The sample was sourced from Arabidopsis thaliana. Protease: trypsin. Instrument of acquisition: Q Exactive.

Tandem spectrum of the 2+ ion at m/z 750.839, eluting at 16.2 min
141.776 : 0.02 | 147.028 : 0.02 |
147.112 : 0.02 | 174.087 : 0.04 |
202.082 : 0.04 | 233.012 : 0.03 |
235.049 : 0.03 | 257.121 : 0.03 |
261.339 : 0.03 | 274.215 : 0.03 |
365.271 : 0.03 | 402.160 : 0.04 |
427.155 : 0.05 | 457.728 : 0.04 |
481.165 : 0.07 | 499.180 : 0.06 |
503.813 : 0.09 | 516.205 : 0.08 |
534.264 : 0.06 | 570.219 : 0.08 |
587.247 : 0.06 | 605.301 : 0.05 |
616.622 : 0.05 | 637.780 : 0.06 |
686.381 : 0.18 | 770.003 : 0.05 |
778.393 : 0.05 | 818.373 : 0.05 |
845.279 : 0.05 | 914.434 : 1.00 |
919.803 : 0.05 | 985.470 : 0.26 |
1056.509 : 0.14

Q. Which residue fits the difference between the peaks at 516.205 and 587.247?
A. The two peaks differ by 71.042; this matches alanine (A), residue mass 71.037.

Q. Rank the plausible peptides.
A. NSGDAAAPPDAHSYK 0.99

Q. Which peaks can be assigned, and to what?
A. y1 = 147.112; a2 = 174.087; b2 = 202.082; b5-H2O = 427.155; y8²⁺ = 457.728; b6-NH3 = 499.180; b6 = 516.205; y4 = 534.264; b7-NH3 = 570.219; b7 = 587.247; y5 = 605.301; y8 = 914.434; y9 = 985.470; y10 = 1056.509

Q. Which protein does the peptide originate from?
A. Protein kinase domain-containing protein (AN1_LOCUS6378, A0A654EQ67), residues 118 to 132 (shared; other genes: 4).

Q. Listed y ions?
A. y1, y4, y5, y8, y9 and y10.

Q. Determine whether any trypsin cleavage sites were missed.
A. No.